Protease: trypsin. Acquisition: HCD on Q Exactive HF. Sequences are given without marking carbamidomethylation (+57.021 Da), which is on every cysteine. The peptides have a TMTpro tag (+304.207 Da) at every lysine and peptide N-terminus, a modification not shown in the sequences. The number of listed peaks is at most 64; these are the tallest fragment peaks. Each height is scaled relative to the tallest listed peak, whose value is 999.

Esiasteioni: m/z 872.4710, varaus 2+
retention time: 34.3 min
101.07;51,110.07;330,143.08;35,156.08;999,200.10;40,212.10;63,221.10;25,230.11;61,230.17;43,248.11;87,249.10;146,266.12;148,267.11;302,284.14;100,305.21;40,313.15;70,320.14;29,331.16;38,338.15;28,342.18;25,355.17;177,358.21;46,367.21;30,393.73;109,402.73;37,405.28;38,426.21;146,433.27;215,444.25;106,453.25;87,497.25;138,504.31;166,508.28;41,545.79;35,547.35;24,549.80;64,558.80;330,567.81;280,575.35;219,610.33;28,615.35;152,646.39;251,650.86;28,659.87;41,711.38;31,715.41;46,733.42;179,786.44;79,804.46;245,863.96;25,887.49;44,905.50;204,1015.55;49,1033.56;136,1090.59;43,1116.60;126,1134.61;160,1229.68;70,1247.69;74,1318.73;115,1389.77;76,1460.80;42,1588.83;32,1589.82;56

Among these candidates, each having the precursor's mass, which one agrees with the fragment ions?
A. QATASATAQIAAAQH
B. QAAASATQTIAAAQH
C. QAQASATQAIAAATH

B: QAAASATQTIAAAQH.

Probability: 99%
Assignments: 101.07: imm. Q; 110.07: imm. H; 143.08: int AA; 156.08: y1; 200.10: int AQ; 212.10: int TQ-18; 230.11: int TQ; 266.12: y2-18; 267.11: y2-17; 284.14: y2; 305.21: tag ion; 313.15: int TQT-18; 331.16: int TQT; 338.15: y3-17; 342.18: int AAAQ; 355.17: y3; 405.28: a1; 426.21: y4; 433.27: b1; 444.25: int TQTI; 497.25: y5; 504.31: b2; 547.35: a3; 575.35: b3; 610.33: y6; 646.39: b4; 711.38: y7; 715.41: b5-18; 733.42: b5; 786.44: b6-18; 804.46: b6; 863.96: parent-17^2+; 887.49: b7-18; 905.50: b7; 1015.55: b8-18; 1033.56: b8; 1116.60: b9-18; 1134.61: b9; 1229.68: b10-18; 1247.69: b10; 1318.73: b11; 1389.77: b12; 1460.80: b13